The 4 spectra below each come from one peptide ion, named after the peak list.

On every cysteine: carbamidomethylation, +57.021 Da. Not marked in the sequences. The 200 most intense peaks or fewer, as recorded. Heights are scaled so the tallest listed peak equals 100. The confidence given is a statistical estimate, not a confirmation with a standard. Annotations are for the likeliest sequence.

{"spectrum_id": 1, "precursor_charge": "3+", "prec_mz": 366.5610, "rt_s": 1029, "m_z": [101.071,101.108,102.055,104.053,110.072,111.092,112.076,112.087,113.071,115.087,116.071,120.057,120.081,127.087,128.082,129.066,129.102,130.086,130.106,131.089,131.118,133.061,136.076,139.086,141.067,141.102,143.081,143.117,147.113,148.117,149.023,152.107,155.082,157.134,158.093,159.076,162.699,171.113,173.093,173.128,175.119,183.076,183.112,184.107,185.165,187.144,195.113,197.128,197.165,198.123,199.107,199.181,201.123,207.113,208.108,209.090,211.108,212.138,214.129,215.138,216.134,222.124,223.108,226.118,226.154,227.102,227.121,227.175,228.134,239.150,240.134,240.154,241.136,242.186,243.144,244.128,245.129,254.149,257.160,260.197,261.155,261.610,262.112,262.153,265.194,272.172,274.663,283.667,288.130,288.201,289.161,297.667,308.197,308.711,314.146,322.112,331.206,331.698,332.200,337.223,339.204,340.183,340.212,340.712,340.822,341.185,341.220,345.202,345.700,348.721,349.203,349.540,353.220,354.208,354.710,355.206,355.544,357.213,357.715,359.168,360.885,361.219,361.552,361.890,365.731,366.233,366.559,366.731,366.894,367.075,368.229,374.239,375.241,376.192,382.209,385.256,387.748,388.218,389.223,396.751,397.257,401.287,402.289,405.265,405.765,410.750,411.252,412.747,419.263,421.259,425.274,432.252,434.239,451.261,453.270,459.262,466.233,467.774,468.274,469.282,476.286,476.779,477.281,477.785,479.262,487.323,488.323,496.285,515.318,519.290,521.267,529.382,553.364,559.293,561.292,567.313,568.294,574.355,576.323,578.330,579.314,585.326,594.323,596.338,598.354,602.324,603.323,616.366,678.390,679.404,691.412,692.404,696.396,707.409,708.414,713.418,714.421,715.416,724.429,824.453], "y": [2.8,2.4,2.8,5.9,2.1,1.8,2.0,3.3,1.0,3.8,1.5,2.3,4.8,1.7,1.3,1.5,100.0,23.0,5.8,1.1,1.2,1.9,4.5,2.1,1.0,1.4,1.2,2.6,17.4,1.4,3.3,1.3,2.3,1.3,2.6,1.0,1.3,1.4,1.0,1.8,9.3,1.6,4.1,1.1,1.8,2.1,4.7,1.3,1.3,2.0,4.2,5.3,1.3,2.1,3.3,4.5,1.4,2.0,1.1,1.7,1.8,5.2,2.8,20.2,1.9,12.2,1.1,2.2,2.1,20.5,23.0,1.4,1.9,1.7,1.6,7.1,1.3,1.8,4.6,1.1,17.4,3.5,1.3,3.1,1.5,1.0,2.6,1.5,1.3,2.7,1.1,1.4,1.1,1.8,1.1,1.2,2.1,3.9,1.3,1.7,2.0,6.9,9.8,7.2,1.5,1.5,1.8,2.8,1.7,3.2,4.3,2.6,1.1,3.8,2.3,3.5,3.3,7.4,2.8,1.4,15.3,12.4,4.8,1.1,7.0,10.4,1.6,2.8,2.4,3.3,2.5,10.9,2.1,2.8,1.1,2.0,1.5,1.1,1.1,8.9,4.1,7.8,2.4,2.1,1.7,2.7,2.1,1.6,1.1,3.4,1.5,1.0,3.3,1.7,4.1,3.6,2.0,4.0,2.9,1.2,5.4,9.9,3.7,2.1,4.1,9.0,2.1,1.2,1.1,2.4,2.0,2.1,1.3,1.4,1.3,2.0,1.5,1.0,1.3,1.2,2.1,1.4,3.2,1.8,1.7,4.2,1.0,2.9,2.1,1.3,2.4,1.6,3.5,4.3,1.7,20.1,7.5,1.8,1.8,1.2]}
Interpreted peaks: 147.113 is y1 +K | 261.155 is y2 +N | 374.239 is y3 +L | 487.323 is y4 +L | 616.366 is y5 +E | 713.418 is y6 +P | 357.213 is y6²⁺ | 421.259 is y7²⁺ +K | 257.160 is b2 +KQ | 385.256 is b3 +K | 724.429 is b6 +PEL | 419.263 is b7²⁺ +L | 476.286 is b8²⁺ +N | 129.102 is y1-H2O | 130.086 is y1-NH3 | 243.144 is y2-H2O | 244.128 is y2-NH3 | 598.354 is y5-H2O | 696.396 is y6-NH3 | 412.747 is y7-NH3²⁺ | 476.779 is y8-NH3²⁺ | 239.150 is b2-H2O | 240.134 is b2-NH3 | 120.081 is b2-H2O²⁺ | 368.229 is b3-NH3 | 594.323 is b5-NH3 | 297.667 is b5-NH3²⁺ | 707.409 is b6-NH3 | 354.208 is b6-NH3²⁺ | 410.750 is b7-NH3²⁺ | 467.774 is b8-NH3²⁺ | 101.108 is a1 | 360.885 is precursor-NH3³⁺ | 366.559 is precursor³⁺ | 341.220 is internal LLN | 453.270 is internal PELL | 567.313 is internal PELLN | 101.071 is Imm-Q | 102.055 is Imm-E | 130.106 is y1-H2O iso1 | 131.089 is y1-NH3 iso1 | 148.117 is y1 iso1 | 240.154 is b2-H2O iso1 | 241.136 is b2-NH3 iso1 | 245.129 is y2-NH3 iso1 | 354.710 is b6-NH3²⁺ iso1 | 357.715 is y6²⁺ iso1 | 361.219 is precursor-NH3³⁺ iso1 | 361.552 is precursor-NH3³⁺ iso2 | 375.241 is y3 iso1 | 411.252 is b7-NH3²⁺ iso1 | 468.274 is b8-NH3²⁺ iso1 | 477.281 is y8-NH3²⁺ iso1 | 477.785 is y8-NH3²⁺ iso2 | 488.323 is y4 iso1 | 708.414 is b6-NH3 iso1 | 714.421 is y6 iso1
ID: KQKPELLNK
Estimated confidence: almost certain
Other possibilities: none
Modified residues: none
Monoisotopic mass: 1096.6604 Da
Observed mass: 1096.661 Da

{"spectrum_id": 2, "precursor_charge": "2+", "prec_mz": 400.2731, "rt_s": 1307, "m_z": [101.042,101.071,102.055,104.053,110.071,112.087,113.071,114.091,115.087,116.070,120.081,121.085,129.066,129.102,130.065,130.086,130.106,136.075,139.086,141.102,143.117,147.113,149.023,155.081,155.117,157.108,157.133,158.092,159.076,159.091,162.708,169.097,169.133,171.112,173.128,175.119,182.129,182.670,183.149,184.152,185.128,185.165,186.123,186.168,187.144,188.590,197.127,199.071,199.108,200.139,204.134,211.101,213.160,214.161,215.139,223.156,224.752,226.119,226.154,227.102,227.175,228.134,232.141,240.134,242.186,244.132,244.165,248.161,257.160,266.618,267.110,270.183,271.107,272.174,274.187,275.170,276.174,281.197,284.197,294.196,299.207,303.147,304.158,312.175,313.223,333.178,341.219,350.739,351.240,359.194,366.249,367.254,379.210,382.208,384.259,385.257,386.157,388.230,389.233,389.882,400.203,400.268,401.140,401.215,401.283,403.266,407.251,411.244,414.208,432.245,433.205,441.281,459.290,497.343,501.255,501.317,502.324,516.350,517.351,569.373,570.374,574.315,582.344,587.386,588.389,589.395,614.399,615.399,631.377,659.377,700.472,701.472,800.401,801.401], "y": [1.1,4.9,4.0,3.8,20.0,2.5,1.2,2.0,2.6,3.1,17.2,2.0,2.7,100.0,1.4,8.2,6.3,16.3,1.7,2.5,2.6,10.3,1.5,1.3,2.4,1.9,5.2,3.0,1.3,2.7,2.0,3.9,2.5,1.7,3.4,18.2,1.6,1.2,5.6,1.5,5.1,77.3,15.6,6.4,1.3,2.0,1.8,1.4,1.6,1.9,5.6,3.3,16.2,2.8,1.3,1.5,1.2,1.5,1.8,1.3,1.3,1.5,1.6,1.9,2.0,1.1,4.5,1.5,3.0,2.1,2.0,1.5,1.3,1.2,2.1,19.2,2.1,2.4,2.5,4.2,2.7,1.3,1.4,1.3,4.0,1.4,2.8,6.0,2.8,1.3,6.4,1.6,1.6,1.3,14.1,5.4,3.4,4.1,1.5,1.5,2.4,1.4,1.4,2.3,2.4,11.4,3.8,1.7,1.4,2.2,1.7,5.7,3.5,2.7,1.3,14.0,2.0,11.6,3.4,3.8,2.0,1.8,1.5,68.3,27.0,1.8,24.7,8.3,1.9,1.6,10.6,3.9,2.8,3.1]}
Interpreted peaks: 147.113 is y1 +K | 204.134 is y2 +G | 275.170 is y3 +A | 403.266 is y4 +K | 516.350 is y5 +L | 587.386 is y6 +A | 294.196 is y6²⁺ | 700.472 is y7 +I | 350.739 is y7²⁺ | 213.160 is b2 +VI | 284.197 is b3 +A | 129.102 is y1-H2O | 130.086 is y1-NH3 | 186.123 is y2-H2O | 257.160 is y3-H2O | 385.257 is y4-H2O | 185.165 is a2 | 313.223 is internal ALK | 384.259 is internal ALKA | 130.106 is y1-H2O iso1 | 186.168 is a2 iso1 | 214.161 is b2 iso1 | 276.174 is y3 iso1 | 351.240 is y7²⁺ iso1 | 517.351 is y5 iso1 | 588.389 is y6 iso1 | 589.395 is y6 iso2 | 701.472 is y7 iso1
ID: VIALKAGK
Estimated confidence: almost certain
Other possibilities: none
Modified residues: none
Monoisotopic mass: 798.5327 Da
Observed mass: 798.532 Da

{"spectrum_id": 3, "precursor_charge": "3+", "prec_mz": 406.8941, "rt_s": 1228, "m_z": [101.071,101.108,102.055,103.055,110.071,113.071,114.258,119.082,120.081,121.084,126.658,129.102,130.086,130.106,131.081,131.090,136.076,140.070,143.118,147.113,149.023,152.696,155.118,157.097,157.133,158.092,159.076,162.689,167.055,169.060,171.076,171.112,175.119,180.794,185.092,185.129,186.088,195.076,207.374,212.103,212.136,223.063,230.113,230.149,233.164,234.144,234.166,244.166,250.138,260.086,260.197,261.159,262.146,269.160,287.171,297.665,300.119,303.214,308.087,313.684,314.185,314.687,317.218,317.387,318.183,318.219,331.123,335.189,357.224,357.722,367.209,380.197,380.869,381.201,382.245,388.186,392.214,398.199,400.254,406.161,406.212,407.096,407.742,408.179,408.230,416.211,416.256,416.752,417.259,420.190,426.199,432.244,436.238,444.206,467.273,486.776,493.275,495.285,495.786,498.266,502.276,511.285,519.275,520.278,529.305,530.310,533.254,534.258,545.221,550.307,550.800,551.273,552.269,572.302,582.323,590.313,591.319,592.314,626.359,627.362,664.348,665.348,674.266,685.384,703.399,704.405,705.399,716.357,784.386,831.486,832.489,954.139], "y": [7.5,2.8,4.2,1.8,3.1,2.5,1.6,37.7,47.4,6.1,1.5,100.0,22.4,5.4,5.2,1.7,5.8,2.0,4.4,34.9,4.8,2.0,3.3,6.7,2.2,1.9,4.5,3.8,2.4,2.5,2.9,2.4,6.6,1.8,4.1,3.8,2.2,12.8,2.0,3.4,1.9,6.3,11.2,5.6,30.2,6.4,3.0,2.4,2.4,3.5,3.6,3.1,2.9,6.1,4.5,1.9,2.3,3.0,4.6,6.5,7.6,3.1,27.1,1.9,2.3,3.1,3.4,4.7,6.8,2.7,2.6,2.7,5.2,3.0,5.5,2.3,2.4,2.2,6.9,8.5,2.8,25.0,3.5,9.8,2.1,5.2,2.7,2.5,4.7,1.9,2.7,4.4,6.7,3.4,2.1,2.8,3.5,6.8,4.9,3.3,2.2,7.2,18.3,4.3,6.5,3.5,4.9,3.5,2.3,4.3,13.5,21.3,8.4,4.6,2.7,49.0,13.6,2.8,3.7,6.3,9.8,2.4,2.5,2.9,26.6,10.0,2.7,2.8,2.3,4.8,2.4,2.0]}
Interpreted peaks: 147.113 is y1 +K | 260.197 is y2 +L | 317.218 is y3 +G | 432.244 is y4 +D | 519.275 is y5 +S | 590.313 is y6 +A | 703.399 is y7 +I | 831.486 is y8 +K | 495.285 is y10²⁺ +GT | 230.113 is b2 +TQ | 388.186 is b4 +GT | 129.102 is y1-H2O | 130.086 is y1-NH3 | 572.302 is y6-H2O | 685.384 is y7-H2O | 486.776 is y10-NH3²⁺ | 550.307 is y11-H2O²⁺ | 550.800 is y11-NH3²⁺ | 212.103 is b2-H2O | 498.266 is b5-H2O | 260.086 is internal SDG | 269.160 is internal GTK-H2O | 287.171 is internal GTK | 331.123 is internal ASDG | 400.254 is internal GTKI | 101.071 is Imm-Q | 101.108 is Imm-K | 130.106 is y1-H2O iso1 | 131.090 is y1-NH3 iso1 | 318.219 is y3 iso1 | 495.786 is y10²⁺ iso1 | 520.278 is y5 iso1 | 591.319 is y6 iso1 | 704.405 is y7 iso1 | 832.489 is y8 iso1
ID: TQGTKIASDGLK
Estimated confidence: almost certain
Other possibilities: none
Modified residues: none
Monoisotopic mass: 1217.6616 Da
Observed mass: 1217.660 Da

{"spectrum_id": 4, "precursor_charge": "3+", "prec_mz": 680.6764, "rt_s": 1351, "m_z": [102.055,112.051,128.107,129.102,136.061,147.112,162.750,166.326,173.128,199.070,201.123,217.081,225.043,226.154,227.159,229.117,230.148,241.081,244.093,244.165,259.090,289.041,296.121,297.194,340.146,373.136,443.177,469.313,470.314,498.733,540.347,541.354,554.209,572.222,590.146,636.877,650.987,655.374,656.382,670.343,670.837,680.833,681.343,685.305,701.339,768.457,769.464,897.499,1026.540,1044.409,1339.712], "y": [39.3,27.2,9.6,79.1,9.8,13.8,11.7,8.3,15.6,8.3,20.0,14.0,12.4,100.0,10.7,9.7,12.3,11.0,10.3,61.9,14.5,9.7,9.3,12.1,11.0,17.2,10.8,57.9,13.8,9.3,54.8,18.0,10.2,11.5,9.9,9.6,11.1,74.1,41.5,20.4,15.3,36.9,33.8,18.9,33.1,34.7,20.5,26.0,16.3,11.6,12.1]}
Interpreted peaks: 147.112 is y1 +K | 244.165 is y2 +P | 469.313 is y4 +PK | 540.347 is y5 +A | 655.374 is y6 +D | 768.457 is y7 +I | 897.499 is y8 +E | 1026.540 is y9 +E | 670.343 is y12²⁺ +PSE | 201.123 is b2 +VT | 701.339 is b6 | 129.102 is y1-H2O | 226.154 is y2-H2O | 498.733 is b9-H2O²⁺ | 173.128 is a2 | 199.070 is internal SE-H2O | 217.081 is internal SE | 229.117 is internal ID | 230.148 is internal TK | 241.081 is internal EE-H2O | 244.093 is internal NE | 259.090 is internal EE | 373.136 is internal NEE | 443.177 is internal EEPS | 685.305 is internal PSEEEI | 102.055 is Imm-E | 227.159 is y2-H2O iso1 | 470.314 is y4 iso1 | 541.354 is y5 iso1 | 656.382 is y6 iso1 | 769.464 is y7 iso1
ID: VTKNEEPSEEEIDAPKPK
Estimated confidence: almost certain
Other possibilities: none
Modified residues: none
Monoisotopic mass: 2039.0059 Da
Observed mass: 2039.007 Da

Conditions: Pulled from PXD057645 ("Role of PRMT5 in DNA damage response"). In terms of species, the sample is from Homo sapiens. The study examines PRMT5, a symmetric arginine dimethyltransferase, and its interacting nuclear and mitochondrial proteins in human cells, and evaluates arginine methylation of these partners. Sample details: treatment: untreated. The enzyme used for digestion was trypsin. Measured on Orbitrap Exploris 240 (HCD).